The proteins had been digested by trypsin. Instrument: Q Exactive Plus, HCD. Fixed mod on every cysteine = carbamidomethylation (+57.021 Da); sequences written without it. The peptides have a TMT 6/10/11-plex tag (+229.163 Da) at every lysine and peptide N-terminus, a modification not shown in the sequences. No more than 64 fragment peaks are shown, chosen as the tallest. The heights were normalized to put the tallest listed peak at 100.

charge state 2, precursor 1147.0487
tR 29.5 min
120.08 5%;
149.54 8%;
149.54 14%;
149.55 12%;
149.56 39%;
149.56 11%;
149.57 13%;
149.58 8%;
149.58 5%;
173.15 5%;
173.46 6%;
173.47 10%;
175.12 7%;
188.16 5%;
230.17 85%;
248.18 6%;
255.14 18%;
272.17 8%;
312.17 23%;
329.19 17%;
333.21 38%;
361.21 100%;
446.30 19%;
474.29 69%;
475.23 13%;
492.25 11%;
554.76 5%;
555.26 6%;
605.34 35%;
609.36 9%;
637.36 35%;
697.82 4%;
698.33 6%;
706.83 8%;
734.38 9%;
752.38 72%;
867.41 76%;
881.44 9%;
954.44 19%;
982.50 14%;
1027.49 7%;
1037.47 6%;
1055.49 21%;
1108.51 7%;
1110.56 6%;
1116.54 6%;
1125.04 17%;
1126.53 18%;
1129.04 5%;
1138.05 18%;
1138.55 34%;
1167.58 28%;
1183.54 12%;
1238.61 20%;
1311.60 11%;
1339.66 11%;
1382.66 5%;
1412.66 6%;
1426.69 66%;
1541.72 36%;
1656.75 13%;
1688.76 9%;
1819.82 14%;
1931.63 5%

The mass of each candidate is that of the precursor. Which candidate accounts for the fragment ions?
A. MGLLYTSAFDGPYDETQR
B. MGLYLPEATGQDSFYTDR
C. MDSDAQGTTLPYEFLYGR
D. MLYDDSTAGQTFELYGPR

D
Matched b and y ions: 2 for A, 2 for B, 2 for C and 28 for D.

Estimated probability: 0.99
Assigned peaks: y1+ 175.12 | y2+ 272.17 | y3+ 329.19 | y4+ 492.25 | y5+ 605.34 | y6+ 734.38 | y7+ 881.44 | y8+ 982.50 | y9+ 1110.56 | y10+ 1167.58 | y11+ 1238.61 | y12+ 1339.66 | y13+ 1426.69 | y14+ 1541.72 | y15+ 1656.75 | y16+ 1819.82 | b1+ 361.21 | b2+ 474.29 | b3+ 637.36 | b4+ 752.38 | b5+ 867.41 | b6+ 954.44 | b7+ 1055.49 | b8+ 1126.53 | b9+ 1183.54 | b10+ 1311.60 | b11+ 1412.66 | b13+ 1688.76 | y2-NH3+ 255.14 | y3-NH3+ 312.17 | y4-NH3+ 475.23 | b7-H2O+ 1037.47 | b8-H2O+ 1108.51 | a1+ 333.21 | a2+ 446.30 | a3+ 609.36 | a7+ 1027.49 | precursor-H2O++ 1138.05 | imm(F) 120.08 | cleaved tag 230.17 | precursor-H2O++ 13C 1138.55